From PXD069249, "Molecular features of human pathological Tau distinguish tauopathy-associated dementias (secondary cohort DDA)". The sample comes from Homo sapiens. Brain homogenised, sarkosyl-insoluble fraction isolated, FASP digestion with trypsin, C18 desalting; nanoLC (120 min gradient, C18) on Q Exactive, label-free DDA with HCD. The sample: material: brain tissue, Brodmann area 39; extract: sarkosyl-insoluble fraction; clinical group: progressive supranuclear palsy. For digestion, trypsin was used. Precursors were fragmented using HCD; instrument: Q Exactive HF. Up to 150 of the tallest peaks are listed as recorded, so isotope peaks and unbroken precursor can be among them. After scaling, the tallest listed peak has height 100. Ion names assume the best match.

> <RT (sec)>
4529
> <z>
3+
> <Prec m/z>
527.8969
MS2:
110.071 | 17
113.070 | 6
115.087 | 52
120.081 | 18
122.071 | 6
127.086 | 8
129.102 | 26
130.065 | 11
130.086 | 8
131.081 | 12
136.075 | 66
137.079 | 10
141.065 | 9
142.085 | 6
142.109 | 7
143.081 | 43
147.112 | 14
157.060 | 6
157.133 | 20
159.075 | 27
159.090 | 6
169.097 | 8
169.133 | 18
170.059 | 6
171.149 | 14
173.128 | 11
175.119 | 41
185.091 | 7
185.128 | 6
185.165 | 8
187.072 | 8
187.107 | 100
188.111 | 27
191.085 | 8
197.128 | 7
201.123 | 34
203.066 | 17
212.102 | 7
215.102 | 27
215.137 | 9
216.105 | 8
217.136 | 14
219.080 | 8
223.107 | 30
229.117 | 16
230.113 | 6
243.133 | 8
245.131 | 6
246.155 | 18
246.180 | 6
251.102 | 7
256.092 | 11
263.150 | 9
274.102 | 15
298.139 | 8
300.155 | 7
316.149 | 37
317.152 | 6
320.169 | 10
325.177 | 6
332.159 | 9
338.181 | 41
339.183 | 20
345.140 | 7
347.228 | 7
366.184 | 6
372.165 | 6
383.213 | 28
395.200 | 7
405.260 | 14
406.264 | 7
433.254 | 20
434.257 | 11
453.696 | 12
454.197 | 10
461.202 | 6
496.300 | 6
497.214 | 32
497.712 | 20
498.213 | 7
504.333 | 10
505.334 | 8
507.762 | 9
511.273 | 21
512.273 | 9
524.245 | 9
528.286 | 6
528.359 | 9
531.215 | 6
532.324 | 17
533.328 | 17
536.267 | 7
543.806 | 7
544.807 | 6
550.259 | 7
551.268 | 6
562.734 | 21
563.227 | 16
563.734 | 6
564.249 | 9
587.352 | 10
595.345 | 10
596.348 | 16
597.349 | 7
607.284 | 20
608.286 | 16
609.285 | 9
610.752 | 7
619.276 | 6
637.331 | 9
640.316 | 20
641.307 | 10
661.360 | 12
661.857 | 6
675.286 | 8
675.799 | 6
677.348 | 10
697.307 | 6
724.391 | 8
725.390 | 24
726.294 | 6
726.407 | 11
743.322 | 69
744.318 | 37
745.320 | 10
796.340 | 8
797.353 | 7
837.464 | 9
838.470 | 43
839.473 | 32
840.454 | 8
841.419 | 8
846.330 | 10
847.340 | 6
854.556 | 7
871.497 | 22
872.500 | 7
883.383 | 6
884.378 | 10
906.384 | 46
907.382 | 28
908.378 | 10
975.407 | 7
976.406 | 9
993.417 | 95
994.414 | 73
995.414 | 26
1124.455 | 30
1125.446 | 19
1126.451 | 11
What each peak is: y1 +R = 175.119; y2 +A = 246.155; y3 +H = 383.213; y4 +Q = 511.273; y5 +E = 640.316; y6 +C = 743.322; y6++ = 372.165; y7 +Y = 906.384; y7++ = 453.696; y8 +S = 993.417; y8++ = 497.214; y9 +M = 1124.455; y9++ = 562.734; y10++ +L = 619.276; b2 +AA = 143.081; b3 +S = 230.113; b4 +D = 345.140; y3-NH3 = 366.184; y6-NH3 = 726.294; y8-H2O = 975.407; b3-H2O = 212.102; a2 = 115.087; int. ASD-H2O = 256.092; int. ASD = 274.102; int. SDL-H2O = 298.139; int. SDL = 316.149; immonium H = 110.071; immonium Y = 136.075; immonium Y M+1 = 137.079; int. SDL M+1 = 317.152; y7++ M+1 = 454.197; y8++ M+1 = 497.712; y8++ M+2 = 498.213; y4 M+1 = 512.273; y7 M+1 = 907.382; y7 M+2 = 908.378; y8 M+1 = 994.414; y8 M+2 = 995.414
Candidate peptides:
1) AASDLMSYCEQHAR 99%
Modified residues: none | Elemental formula: C64H100N20O23S2 | Monoisotopic mass: 1580.6712 Da | Precursor mass error: -1.4 ppm | From protein: Guanine nucleotide-binding protein G(I)/G(S)/G(O) subunit gamma-7 (GNG7, O60262) | Location: 31-44